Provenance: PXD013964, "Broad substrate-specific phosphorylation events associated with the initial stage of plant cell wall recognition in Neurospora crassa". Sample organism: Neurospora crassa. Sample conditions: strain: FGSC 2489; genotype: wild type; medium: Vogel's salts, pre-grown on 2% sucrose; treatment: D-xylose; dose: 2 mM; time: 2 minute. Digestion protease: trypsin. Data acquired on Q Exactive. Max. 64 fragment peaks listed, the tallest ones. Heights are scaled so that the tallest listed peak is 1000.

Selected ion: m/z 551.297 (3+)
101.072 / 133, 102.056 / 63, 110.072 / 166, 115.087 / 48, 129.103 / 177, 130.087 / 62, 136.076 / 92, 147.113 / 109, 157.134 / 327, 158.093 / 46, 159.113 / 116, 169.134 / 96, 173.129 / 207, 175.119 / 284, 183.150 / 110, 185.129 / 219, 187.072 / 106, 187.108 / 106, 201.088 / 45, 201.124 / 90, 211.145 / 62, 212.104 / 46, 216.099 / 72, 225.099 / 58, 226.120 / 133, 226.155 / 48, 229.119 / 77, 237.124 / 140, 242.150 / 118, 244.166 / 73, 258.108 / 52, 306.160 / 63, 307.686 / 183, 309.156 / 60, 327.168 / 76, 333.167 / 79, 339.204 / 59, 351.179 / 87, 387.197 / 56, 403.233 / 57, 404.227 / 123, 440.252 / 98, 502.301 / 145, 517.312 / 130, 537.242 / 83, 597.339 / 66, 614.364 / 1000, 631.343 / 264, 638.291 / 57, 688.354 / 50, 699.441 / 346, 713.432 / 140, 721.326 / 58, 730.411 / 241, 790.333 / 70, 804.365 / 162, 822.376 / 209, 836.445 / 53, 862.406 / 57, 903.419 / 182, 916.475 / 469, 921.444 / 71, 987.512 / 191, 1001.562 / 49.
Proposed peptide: NVHGETTTVVPLQTR [99%]
Modified residues: none | Chemical formula: C70H118N22O24 | Share of listed intensity explained: 37% | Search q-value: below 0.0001 | Source protein: assimilatory sulfite reductase (NADPH) (cys-2, Q7RZE3) | Protein positions: 54-68 | Organism: Neurospora crassa | Measured neutral mass: 1650.869 Da | Order not fixed by the main ion series: N1-H3, G4-E5, T7-V9, Q13-T14
What each peak is:
y5	614.364
y1	175.119
b8-H2O	822.376
y5++	307.686
imm(H)	110.072
y6	713.432
imm(Q)	101.072
y4	517.312
y3	404.227
int. PLQT	440.252
b3	351.179
b5	537.242
b3-H2O	333.167
b9-H2O	921.444
y5-NH3	597.339
imm(E)	102.056
int. PLQ	339.204
b7-H2O	721.326
b6	638.291
y3-NH3	387.197
y1-NH3	158.093